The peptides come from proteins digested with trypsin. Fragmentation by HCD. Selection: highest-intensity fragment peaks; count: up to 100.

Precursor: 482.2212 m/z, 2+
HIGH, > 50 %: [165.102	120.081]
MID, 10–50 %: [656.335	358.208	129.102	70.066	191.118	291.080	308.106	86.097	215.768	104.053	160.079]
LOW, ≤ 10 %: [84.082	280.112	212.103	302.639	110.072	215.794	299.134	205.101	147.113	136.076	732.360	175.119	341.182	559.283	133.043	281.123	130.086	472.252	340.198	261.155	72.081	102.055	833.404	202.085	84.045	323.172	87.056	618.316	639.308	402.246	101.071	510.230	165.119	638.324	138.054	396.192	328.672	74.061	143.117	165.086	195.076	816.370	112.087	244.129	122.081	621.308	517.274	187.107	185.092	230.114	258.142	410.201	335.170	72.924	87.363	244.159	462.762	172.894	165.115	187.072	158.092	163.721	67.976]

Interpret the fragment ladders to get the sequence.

A neutral mass of 962.428 Da follows from the precursor at m/z 482.2212 with charge 2+.

y series from the C-terminal end, starting value H2O + H+ (19.018):
y1 147.113: +128.095 = K
y2 261.155: +114.042 = N
y3 358.208: +97.053 = P
y4 472.252: +114.044 = N
y5 559.283: +87.031 = S
y6 656.335: +97.052 = P
y7 816.370: +160.035 = C(+57.02)
Remainder from the last y ion to MH+: 147.07 = F

FC[+57.0215]PSNPNK is the matched peptide, and its calculated mass is 962.428 Da.

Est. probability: 99%
Peak assignments:
70.066,imm P
84.082,imm K-NH3
87.056,imm N
120.081,imm F
129.102,y1-H2O
130.086,y1-NH3
133.043,imm C(cam)
147.113,y1
185.092,int. PS
212.103,int. NP
244.129,y2-NH3
261.155,y2
280.112,a2
281.123,int. PSN-H2O
299.134,int. PSN
308.106,b2
328.672,y6^2+
340.198,y3-H2O
341.182,y3-NH3
358.208,y3
472.252,y4
510.230,int. PSNPN
559.283,y5
638.324,y6-H2O
639.308,y6-NH3
656.335,y6
816.370,y7
Apparently also in the isolation window: MTNTDLNR, charge 2, m/z 482.73; its peaks: y1 175.119, y3 402.246, y4 517.274, y5 618.316, y6 732.360